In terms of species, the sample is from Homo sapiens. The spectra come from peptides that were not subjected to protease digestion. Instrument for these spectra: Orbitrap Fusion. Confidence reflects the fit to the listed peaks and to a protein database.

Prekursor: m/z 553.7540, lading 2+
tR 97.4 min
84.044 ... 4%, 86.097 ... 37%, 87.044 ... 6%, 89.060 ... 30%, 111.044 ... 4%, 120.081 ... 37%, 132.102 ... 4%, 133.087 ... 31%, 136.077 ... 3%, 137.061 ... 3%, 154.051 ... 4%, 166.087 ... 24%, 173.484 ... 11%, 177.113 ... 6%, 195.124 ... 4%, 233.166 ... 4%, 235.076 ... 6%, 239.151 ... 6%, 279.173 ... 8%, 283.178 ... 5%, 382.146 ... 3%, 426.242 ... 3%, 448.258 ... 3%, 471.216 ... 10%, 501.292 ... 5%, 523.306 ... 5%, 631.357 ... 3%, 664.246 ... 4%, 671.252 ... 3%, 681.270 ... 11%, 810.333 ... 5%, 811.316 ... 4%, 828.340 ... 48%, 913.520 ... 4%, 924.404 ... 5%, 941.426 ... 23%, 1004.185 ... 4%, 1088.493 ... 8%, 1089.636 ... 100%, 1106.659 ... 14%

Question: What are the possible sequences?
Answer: SM(ox)FNGQFLF
Match probability: 99%
Other contenders: none found

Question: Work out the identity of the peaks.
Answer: 84.044 -> immonium Q-NH3, 86.097 -> immonium L/I, 120.081 -> immonium F, 166.087 -> y1, 235.076 -> b2, 279.173 -> y2, 382.146 -> b3, 426.242 -> y3, 664.246 -> b6-NH3, 681.270 -> b6, 810.333 -> b7-H2O, 811.316 -> b7-NH3, 828.340 -> b7, 924.404 -> b8-NH3, 941.426 -> b8

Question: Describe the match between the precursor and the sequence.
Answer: From the calculated m/z, 553.7524, an error of +2.9 ppm follows.

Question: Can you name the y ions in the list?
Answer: y1, y2 and y3.

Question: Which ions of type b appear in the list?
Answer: b2, b3, b6, b7 and b8.

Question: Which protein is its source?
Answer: Myelin expression factor 2 (MYEF2, Q9P2K5), residues 291 to 299.